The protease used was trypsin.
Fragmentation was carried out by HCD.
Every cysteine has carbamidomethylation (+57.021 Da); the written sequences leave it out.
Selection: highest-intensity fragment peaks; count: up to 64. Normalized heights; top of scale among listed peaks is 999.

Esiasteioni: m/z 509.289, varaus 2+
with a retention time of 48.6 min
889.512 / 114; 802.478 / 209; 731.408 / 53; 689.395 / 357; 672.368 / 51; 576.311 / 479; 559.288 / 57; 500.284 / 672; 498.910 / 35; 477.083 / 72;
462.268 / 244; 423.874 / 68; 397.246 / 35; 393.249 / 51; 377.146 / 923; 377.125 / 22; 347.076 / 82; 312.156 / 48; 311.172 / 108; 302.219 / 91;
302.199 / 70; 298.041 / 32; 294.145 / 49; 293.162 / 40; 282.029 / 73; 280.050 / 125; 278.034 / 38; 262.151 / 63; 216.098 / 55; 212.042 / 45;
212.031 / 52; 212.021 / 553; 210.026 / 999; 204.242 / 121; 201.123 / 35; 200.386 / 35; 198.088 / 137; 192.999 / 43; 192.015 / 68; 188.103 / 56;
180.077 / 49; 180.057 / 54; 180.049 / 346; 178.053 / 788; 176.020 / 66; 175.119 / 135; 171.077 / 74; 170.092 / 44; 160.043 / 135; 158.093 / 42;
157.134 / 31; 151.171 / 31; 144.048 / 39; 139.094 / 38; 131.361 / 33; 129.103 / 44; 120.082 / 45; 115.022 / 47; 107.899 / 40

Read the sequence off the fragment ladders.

The 2+ precursor at m/z 509.289 corresponds to a neutral mass of 1016.563 Da.

y series, read from the C-terminus, starting from water plus a proton (19.018):
y1 175.119: +156.101 = R
y2 262.151: +87.032 = S
y4 462.268: +200.117 = tentatively L/I + S, or T + V, order unknown
y5 576.311: +114.043 = N
y6 689.395: +113.084 = L/I
y7 802.478: +113.083 = L/I
y8 889.512: +87.034 = S
Remaining mass between the last y ion and MH+: 128.06 = Q

These steps get as far as QSLLN[gap 200.117]SR, leaving the gaps open. Mass does not tell L from I, so L stands for either.

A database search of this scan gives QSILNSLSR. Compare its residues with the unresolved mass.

SL weighs 200.116, for the gap of 200.117.
The whole peptide comes to 1016.561 Da, against 1016.563 measured.

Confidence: firm, 99%
Interpreted peaks:
- y1-NH3, 158.093
- y1, 175.119
- a2, 188.103
- b2-H2O, 198.088
- b2, 216.098
- y2, 262.151
- b3-H2O, 311.172
- b3-NH3, 312.156
- y4, 462.268
- precursor-H2O^2+, 500.284
- y5-NH3, 559.288
- y5, 576.311
- y6-NH3, 672.368
- y6, 689.395
- y7, 802.478
- y8, 889.512